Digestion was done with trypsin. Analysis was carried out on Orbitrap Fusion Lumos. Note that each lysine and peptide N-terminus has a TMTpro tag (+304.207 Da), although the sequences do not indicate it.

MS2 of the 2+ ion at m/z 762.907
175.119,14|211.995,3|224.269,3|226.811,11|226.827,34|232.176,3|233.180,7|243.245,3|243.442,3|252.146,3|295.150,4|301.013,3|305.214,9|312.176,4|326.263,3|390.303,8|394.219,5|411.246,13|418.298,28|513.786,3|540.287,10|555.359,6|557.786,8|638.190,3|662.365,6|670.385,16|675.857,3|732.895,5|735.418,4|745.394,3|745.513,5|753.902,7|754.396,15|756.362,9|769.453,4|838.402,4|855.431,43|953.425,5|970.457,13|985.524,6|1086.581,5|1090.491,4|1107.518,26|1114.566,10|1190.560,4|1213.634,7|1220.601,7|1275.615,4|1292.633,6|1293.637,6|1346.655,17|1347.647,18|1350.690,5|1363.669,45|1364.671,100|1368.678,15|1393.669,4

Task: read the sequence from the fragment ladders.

The neutral mass is 1523.799 Da for the 2+ precursor at m/z 762.907.

y ions: C-terminus first, starting mass water plus a proton (19.018):
y1 175.119: +156.101 = R
y2 312.176: +137.057 = H
y3 411.246: +99.070 = V
y4 540.287: +129.041 = E
y6 756.362: +216.075 = a gap that may be C + L/I, or D + T, or E + S (this step gives no order)
y7 855.431: +99.069 = V
y8 970.457: +115.026 = D
y9 1107.518: +137.061 = H
From the final y ion to the whole peptide (MH+): 417.29 = L/I with the terminal +304.21

b ions read from the N-terminal end; the starting point is a proton (1.007):
b1 418.298: +417.291 = L/I with the terminal +304.21
b2 555.359: +137.061 = H
b3 670.385: +115.026 = D
b4 769.453: +99.068 = V
b6 985.524: +216.071 = a gap that may be D + T, or E + S (this step gives no order)
b7 1114.566: +129.042 = E
b8 1213.634: +99.068 = V
b9 1350.690: +137.056 = H
Subtracting water and the last b ion from MH+: 156.11 = R

These singly charged ions give only part of the sequence: LHDV[216.071 Da]EVHR. L stands for leucine or isoleucine, which have the same mass.

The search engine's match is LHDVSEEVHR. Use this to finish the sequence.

216.071 = SE (calculated 216.075)
Calculated mass 1523.802 Da; observed 1523.799 Da.

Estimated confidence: firm, 99%
Fragment ions: y1 at 175.119, y2-NH3 at 295.150, tag ion at 305.214, y2 at 312.176, a1 at 390.303, y3-NH3 at 394.219, y3 at 411.246, b1 at 418.298, y4 at 540.287, b2 at 555.359, b7²⁺ at 557.786, b3 at 670.385, b9²⁺ at 675.857, p-H2O²⁺ at 753.902, p-NH3²⁺ at 754.396, y6 at 756.362, b4 at 769.453, y7-NH3 at 838.402, y7 at 855.431, y8-NH3 at 953.425, y8 at 970.457, b6 at 985.524, y9-NH3 at 1090.491, y9 at 1107.518, b7 at 1114.566, b8 at 1213.634, b9 at 1350.690